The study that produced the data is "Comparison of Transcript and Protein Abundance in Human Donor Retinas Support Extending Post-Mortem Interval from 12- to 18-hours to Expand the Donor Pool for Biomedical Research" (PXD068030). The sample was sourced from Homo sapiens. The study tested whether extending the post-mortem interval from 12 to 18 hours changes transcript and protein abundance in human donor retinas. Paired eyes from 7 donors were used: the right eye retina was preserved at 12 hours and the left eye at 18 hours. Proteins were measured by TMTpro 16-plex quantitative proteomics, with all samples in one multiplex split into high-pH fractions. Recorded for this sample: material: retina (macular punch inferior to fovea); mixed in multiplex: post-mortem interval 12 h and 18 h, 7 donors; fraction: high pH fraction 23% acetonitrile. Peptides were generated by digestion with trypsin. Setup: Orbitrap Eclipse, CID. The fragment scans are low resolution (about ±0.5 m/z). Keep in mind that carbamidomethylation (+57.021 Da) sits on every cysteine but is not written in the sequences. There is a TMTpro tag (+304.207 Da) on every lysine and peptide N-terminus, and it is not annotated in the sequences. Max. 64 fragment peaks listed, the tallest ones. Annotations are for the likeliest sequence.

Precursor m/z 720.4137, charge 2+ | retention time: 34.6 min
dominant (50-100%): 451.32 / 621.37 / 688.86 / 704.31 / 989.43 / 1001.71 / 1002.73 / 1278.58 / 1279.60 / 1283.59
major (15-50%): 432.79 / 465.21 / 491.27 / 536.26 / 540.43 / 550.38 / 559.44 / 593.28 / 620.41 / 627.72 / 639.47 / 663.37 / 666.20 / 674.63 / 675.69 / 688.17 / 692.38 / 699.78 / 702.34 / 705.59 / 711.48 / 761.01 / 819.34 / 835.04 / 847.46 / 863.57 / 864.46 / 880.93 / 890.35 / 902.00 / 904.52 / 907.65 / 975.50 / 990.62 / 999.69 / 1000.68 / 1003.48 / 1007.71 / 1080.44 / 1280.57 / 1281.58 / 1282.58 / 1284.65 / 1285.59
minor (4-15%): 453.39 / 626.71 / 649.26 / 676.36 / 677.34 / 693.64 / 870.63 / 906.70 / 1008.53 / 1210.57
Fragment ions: 451.32: y(1), 465.21: b(1), 536.26: b(2), 550.38: y(2), 593.28: b(3), 621.37: y(3), 711.48: precursor-H2O^2+, 819.34: b(5), 847.46: y(5), 890.35: b(6), 904.52: y(6), 975.50: y(7), 989.43: b(7), 990.62: b(7) 13C
Rank 1: CAGPEAVK (99%)
Molecular formula: C50[13C]14H108N12[15N]4O18S | Calculated monoisotopic mass: 1438.8099 Da | Cleavages seen: 6 of 7 | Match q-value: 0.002 | Organism: Homo sapiens | Residues the ladder does not order: P4-E5